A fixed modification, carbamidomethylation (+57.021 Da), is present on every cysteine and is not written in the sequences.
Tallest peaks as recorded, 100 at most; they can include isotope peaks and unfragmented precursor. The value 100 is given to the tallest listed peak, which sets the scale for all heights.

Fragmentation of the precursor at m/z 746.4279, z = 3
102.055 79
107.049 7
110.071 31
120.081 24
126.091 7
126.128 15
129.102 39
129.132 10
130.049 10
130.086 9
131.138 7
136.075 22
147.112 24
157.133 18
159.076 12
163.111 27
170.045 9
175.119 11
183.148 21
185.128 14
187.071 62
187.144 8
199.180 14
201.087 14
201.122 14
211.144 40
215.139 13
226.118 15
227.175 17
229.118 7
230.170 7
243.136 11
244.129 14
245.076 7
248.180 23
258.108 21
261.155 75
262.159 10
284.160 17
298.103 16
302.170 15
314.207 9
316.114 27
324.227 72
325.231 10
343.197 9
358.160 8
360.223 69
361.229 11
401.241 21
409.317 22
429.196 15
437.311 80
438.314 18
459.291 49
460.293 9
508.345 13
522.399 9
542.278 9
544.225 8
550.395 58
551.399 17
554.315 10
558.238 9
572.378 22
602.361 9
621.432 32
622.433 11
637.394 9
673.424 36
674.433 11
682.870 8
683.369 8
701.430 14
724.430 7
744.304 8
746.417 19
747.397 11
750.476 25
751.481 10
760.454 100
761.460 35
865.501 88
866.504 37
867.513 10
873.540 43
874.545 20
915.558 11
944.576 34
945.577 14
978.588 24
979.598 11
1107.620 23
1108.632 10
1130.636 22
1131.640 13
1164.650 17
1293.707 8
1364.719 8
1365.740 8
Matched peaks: 147.11: y1 +K | 261.16: y2 +N | 360.22: y3 +V | 459.29: y4 +V | 572.38: y5 +L | 673.42: y6 +T | 760.45: y7 +S | 873.54: y8 +L | 944.58: y9 +A | 1130.64: y11 +GE | 211.14: b2 +PL | 324.23: b3 +L | 437.31: b4 +I | 550.40: b5 +I | 621.43: b6 +A | 750.48: b7 +E | 865.50: b8 +D | 978.59: b9 +L | 1107.62: b10 +E | 1164.65: b11 +G | 1364.72: b13 +EA | 129.10: y1-H2O | 130.09: y1-NH3 | 244.13: y2-NH3 | 343.20: y3-NH3 | 183.15: a2 | 409.32: a4 | 522.40: a5 | 157.13: internal IA-CO | 159.08: internal EG-CO | 185.13: internal IA | 187.07: internal EG | 187.14: internal TL-CO | 199.18: internal LL-CO | 201.09: internal AE | 201.12: internal LS | 215.14: internal TL | 227.18: internal LL | 229.12: internal DL | 243.14: internal LE | 245.08: internal ED | 258.11: internal GEA | 284.16: internal LST-H2O | 298.10: internal AED-H2O | 302.17: internal LST | 314.21: internal TLV | 316.11: internal AED | 358.16: internal EDL | 401.24: internal STLV | 429.20: internal IAED | 102.06: immonium E | 262.16: y2 M+1 | 325.23: b3 M+1 | 361.23: y3 M+1 | 438.31: b4 M+1 | 460.29: y4 M+1 | 551.40: b5 M+1 | 622.43: b6 M+1 | 674.43: y6 M+1 | 751.48: b7 M+1 | 761.46: y7 M+1 | 866.50: b8 M+1 | 867.51: b8 M+2 | 874.55: y8 M+1 | 945.58: y9 M+1 | 979.60: b9 M+1 | 1108.63: b10 M+1 | 1131.64: y11 M+1
Potential peptides: {"PLLIIAEDLEGEALSTLVVNK": 0.99}
Backbone bonds with an ion: 19 of 20
From protein: Chaperonin GroEL 1 (groEL1, P40171)
Neutral mass: 2236.262 Da
Residues whose order the peaks leave open: P1-L2

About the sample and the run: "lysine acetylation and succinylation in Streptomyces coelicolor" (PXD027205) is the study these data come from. The sample material stems from Streptomyces coelicolor. Sample details: strain: M145; material: mycelium cells; medium: TSB with 50 mM glucose; time: log phase, 2 days. Digestion of the proteins employed trypsin. Instrument: Q Exactive HF-X (fragmentation by HCD).